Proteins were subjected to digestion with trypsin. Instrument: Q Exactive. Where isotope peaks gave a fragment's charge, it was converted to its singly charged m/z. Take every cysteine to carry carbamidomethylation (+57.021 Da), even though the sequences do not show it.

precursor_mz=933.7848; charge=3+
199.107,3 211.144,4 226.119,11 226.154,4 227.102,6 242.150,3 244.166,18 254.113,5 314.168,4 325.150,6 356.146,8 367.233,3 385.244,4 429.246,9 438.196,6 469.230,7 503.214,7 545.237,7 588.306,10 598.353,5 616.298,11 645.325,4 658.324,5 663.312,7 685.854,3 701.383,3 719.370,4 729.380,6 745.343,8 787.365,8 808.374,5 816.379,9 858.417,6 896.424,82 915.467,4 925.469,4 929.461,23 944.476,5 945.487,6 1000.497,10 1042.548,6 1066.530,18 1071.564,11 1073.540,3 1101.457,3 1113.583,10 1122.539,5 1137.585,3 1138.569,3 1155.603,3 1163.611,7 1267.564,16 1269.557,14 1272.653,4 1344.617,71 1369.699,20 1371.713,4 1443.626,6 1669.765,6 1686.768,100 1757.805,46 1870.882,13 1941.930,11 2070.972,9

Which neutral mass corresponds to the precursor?
2798.333 Da, the result of (m/z minus 1.00728) times 3.

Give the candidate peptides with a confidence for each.
1) LPEEFLEALAPSSAPSSGHAYTDGQPK: 0.99

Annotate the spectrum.
1686.768 y17
1344.617 y13
1757.805 y18
929.461 b8
244.166 y2
1870.882 y19
616.298 b5
1941.930 y20
226.119 int. QP
1113.583 b10
588.306 a5
429.246 y4
2070.972 y21
356.146 int. PEE
745.343 int. PEEFLE
503.214 int. PEEF
469.230 b4
1042.548 b9
729.380 b6
858.417 b7
227.102 int. PE
808.374 y7
226.154 y2-H2O
645.325 y6
314.168 int. LEA
211.144 b2
701.383 a6
199.107 int. PE-CO

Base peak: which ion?
The m/z 1686.768 peak is y17, meaning the last 17 residues (PSSAPSSGHAYTDGQPK), charge 1+.

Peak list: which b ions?
b2, b4, b5, b6, b7, b8, b9 and b10.